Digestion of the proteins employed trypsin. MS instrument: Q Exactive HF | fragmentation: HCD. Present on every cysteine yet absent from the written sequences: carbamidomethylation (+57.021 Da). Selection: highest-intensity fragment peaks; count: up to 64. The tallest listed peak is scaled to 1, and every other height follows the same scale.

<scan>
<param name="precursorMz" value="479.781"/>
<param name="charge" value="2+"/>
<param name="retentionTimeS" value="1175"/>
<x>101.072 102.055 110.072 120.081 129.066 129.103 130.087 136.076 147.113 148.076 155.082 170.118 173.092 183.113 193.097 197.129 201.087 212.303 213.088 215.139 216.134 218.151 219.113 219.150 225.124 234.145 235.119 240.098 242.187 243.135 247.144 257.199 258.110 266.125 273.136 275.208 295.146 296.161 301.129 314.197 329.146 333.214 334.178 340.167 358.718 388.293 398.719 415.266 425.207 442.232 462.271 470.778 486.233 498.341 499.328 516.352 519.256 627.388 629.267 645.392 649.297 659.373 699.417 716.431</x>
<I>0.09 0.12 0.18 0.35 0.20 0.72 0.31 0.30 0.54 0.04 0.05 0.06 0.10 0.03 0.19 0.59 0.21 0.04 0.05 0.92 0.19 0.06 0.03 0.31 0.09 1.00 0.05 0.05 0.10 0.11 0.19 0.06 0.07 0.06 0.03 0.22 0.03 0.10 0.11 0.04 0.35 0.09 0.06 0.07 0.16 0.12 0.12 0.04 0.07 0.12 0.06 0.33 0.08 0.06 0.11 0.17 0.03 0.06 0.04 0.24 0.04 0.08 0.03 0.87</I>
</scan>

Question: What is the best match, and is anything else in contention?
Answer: EIAEQLKK, probability 0.99

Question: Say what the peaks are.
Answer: 101.07 (imm(Q)); 102.06 (a1); 129.10 (y1-H2O); 130.09 (y1-NH3); 147.11 (y1); 173.09 (int AE-CO); 201.09 (int AE); 215.14 (a2); 225.12 (b2-H2O); 240.10 (int EQ-H2O); 242.19 (int LK); 243.14 (b2); 257.20 (y2-H2O); 258.11 (int EQ); 275.21 (y2); 296.16 (b3-H2O); 314.20 (y5-H2O 2+); 329.15 (int AEQ); 358.72 (y6 2+); 388.29 (y3); 415.27 (y7 2+); 425.21 (b4-H2O); 442.23 (int IAEQ); 470.78 (parent-H2O 2+); 498.34 (y4-H2O); 499.33 (y4-NH3); 516.35 (y4); 627.39 (y5-H2O); 645.39 (y5); 716.43 (y6)